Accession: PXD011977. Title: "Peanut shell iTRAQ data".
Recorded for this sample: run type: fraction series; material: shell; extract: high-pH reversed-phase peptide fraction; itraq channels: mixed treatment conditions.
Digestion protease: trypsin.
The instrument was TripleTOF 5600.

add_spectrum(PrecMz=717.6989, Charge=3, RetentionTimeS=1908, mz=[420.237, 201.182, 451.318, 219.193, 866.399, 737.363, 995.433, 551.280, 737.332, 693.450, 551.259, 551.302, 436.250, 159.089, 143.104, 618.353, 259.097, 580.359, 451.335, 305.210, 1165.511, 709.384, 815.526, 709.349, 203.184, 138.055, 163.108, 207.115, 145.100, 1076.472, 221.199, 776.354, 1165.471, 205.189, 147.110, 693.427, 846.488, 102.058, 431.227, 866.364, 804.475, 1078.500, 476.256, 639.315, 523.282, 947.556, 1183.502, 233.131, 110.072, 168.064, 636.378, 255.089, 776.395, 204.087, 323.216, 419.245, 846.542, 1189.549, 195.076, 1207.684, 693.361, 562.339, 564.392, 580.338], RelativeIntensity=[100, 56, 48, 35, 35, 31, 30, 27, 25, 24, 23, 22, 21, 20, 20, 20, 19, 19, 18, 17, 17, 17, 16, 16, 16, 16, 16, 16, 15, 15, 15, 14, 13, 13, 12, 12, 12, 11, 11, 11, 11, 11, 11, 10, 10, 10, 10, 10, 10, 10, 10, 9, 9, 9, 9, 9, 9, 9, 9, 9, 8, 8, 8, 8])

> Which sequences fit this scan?
[+304.2054]-DMWEETSFQLEK[+304.2054]
Confidence: near certain, 99%
Other candidates: none

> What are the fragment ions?
b1 = 420.237, y1 = 451.318, b4 = 866.399, b3 = 737.363, b5 = 995.433, b2 = 551.280, y3 = 693.450, Imm-W = 159.089, y2 = 580.359, tag ion = 305.210, b7-18 = 1165.511, y4-17 = 804.475, b6-18 = 1078.500, a2 = 523.282, b7 = 1183.502